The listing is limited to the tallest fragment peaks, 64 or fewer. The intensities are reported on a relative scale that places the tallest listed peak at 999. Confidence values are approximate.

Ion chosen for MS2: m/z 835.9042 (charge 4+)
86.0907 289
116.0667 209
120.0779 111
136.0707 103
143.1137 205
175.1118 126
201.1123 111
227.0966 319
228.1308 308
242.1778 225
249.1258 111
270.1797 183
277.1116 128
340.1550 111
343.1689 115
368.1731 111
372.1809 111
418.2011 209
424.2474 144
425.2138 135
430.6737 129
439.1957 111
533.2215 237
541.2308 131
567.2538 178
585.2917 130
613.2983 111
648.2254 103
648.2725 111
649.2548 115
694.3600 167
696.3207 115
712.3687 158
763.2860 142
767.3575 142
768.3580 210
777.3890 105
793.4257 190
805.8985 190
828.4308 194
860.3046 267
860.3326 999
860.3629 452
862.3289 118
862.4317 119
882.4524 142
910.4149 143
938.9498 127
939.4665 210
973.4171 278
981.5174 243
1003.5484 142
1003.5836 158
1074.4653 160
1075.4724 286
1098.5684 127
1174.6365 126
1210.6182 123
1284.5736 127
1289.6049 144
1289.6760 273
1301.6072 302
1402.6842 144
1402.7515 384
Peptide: INSSPNVNTTASGVEDLNIIQVTIPDDDNER
Confidence: probable, 90%
Molecular formula: C138H226N40O56
Calculated monoisotopic mass: 3339.6066 Da
Error: -5.7 ppm
Share of listed intensity explained: 30%
Bond coverage: 10 of 30
From protein: General transcription factor II-I (GTF2I, P78347)
Neutral mass: 3339.588 Da
Order not fixed by the main ion series: I1-N2, S3-N6, N8-I20, Q21-V22, N29-R31
Fragment assignments: y_3 418.2011 | y_4 533.2215 | y_6 763.2860 | y_7 860.3326 | y_7^2+ 430.6737 | y_8 973.4171 | y_9 1074.4653 | y_11 1301.6072 | b_2 228.1308 | b_6 613.2983 | b_7 712.3687 | y_11-NH3 1284.5736 | b_7-H2O 694.3600 | b_9-NH3 910.4149 | internal-PNVN 425.2138

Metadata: This one is from Homo sapiens. Deep one-shot shotgun proteome profiling of a human induced pluripotent stem cell line using a two-meter monolithic silica C18 capillary column without prefractionation. Measurements were done in triplicate to build a customized protein database; there are no experimental groups. Proteolytic enzyme: trypsin. Instrument used: TripleTOF 5600.